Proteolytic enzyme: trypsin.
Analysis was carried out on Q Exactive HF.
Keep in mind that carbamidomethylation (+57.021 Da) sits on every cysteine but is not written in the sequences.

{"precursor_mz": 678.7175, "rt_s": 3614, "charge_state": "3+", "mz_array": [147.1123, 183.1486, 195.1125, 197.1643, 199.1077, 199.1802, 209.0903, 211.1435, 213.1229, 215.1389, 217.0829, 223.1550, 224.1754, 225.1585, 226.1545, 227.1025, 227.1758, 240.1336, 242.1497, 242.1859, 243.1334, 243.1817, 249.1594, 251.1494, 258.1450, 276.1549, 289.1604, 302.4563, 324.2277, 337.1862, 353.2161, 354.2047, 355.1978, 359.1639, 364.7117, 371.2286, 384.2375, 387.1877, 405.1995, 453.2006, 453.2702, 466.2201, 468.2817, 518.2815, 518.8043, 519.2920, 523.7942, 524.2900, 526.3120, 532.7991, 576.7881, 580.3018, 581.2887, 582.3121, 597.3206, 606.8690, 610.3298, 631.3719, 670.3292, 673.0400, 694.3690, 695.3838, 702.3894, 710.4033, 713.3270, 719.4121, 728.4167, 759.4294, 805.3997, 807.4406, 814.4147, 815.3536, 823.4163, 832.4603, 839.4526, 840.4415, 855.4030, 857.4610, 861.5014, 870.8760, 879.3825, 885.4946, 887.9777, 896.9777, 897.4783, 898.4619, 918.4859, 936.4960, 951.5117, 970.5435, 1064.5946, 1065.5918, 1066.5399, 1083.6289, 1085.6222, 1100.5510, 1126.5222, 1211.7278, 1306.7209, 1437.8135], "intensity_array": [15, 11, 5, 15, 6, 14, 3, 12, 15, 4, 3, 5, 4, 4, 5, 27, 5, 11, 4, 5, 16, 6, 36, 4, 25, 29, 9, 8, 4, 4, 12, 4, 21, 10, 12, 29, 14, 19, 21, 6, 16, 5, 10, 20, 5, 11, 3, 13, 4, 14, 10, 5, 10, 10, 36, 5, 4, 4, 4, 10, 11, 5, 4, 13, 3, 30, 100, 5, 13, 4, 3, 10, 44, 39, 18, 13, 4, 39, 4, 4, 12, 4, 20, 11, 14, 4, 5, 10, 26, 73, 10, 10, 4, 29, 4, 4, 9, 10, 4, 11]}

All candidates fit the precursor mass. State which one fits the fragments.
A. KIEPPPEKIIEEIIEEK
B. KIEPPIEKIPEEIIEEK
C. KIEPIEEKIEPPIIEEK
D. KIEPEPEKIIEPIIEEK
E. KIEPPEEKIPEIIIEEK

The answer is KIEPEPEKIIEPIIEEK, option D.

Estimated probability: 0.99
Peak identities: 147.1123: y1+ +K | 276.1549: y2+ +E | 405.1995: y3+ +E | 518.2815: y4+ +I | 631.3719: y5+ +I | 728.4167: y6+ +P | 364.7117: y6++ | 857.4610: y7+ +E | 970.5435: y8+ +I | 1083.6289: y9+ +I | 1211.7278: y10+ +K | 1437.8135: y12+ +PE | 719.4121: y12++ | 832.4603: y14++ +PE | 896.9777: y15++ +E | 242.1859: b2+ +KI | 371.2286: b3+ +E | 468.2817: b4+ +P | 597.3206: b5+ +E | 694.3690: b6+ +P | 823.4163: b7+ +E | 951.5117: b8+ +K | 1064.5946: b9+ +I | 532.7991: b9++ | 1306.7209: b11+ +IE | 702.3894: b12++ +P | 258.1450: y2-H2O+ | 387.1877: y3-H2O+ | 710.4033: y6-H2O+ | 839.4526: y7-H2O+ | 840.4415: y7-NH3+ | 887.9777: y15-H2O++ | 224.1754: b2-H2O+ | 225.1585: b2-NH3+ | 353.2161: b3-H2O+ | 354.2047: b3-NH3+ | 580.3018: b5-NH3+ | 805.3997: b7-H2O+ | 523.7942: b9-H2O++ | 524.2900: b9-NH3++ | 673.0400: parent-NH3+++ | 183.1486: PI-CO internal | 199.1077: EP-CO internal | 199.1802: II-CO internal | 209.0903: EP-H2O internal | 211.1435: PI internal | 215.1389: IE-CO internal | 227.1025: EP internal | 227.1758: II internal | 243.1334: IE internal | 324.2277: PII internal | 337.1862: PEK-H2O internal | 355.1978: PEK internal | 453.2702: IIEP internal | 581.2887: PEPEK internal | 582.3121: PIIEE internal | 897.4783: y15++ iso1 | 1065.5918: b9+ iso1